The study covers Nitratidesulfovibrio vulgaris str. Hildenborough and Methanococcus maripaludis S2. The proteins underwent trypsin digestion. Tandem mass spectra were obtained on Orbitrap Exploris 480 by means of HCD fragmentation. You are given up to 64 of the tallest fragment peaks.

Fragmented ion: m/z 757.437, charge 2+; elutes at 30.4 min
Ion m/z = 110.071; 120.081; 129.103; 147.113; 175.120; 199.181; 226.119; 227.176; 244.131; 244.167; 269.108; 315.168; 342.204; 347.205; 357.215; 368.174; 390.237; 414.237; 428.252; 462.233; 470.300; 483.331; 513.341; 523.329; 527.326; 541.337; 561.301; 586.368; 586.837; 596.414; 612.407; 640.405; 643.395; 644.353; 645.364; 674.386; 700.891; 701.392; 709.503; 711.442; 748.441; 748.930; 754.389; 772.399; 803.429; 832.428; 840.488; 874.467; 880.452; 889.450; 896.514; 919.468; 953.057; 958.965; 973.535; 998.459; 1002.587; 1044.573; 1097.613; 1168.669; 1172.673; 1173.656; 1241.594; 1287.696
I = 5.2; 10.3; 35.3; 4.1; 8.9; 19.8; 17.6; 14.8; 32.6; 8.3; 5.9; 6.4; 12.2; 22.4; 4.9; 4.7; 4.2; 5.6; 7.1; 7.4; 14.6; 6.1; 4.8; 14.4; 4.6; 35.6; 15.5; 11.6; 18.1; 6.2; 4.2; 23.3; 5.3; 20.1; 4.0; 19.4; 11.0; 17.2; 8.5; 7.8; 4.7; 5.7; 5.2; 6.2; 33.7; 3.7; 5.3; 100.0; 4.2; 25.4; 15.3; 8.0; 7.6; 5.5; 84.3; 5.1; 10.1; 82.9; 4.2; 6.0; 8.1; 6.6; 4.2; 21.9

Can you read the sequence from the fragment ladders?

The precursor at m/z 757.437 with charge 2+ has a neutral mass of 1512.859 Da.

The y ladder begins at 19.018 (water plus a proton) and is read from the C-terminus:
y1 175.120: +156.102 = R
y3 347.205: +172.085 = a mass that would fit A + T
y4 462.233: +115.028 = D
y5 561.301: +99.068 = V
y6 674.386: +113.085 = L/I
y7 803.429: +129.043 = E
y8 874.467: +71.038 = A
y9 973.535: +99.068 = V
y10 1044.573: +71.038 = A
y11 1172.673: +128.100 = K
y12 1287.696: +115.023 = D
The last y ion falls 226.17 short of MH+, which corresponds to a mass that would fit L/I + L/I

In the b series, reading runs from the N-terminus and begins at a proton (1.007):
b2 227.176: +226.169 = a mass that would fit L/I + L/I
b3 342.204: +115.028 = D
b4 470.300: +128.096 = K
b5 541.337: +71.037 = A
b6 640.405: +99.068 = V
b7 711.442: +71.037 = A
b8 840.488: +129.046 = E

From these steps alone: <226.169>DKAVAELVD<172.085>R. Read L as L or I.

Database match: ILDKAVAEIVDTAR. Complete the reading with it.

IL weighs 226.168, for the gap of 226.169.
TA weighs 172.085, for the gap of 172.085.
The whole peptide comes to 1512.851 Da, against 1512.859 measured.

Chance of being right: 0.99
Ion assignments:
ion	m/z
y1	175.120
a2	199.181
b2	227.176
int(DK)	244.131
int(DKA)	315.168
b3	342.204
y3	347.205
int(LDK)	357.215
int(DKAV)	414.237
int(LDKA)	428.252
y4	462.233
b4	470.300
a5	513.341
b5-H2O	523.329
b5	541.337
y5	561.301
y11 2+	586.837
a6	612.407
b6	640.405
y12 2+	644.353
y6	674.386
y13 2+	700.891
y13 2+ iso1	701.392
b7	711.442
precursor-NH3 2+	748.930
y7	803.429
b8	840.488
y8	874.467
y9	973.535
y10	1044.573
y11	1172.673
y12	1287.696
Likely interfering peptide: KAAVILISDGEANVGMDPVTAAK/3 at m/z 757.41, with y1 147.113, y4 390.237, b5 483.331, b6 596.414, b7 709.503, y8 832.428, y9 889.450, b12 1168.669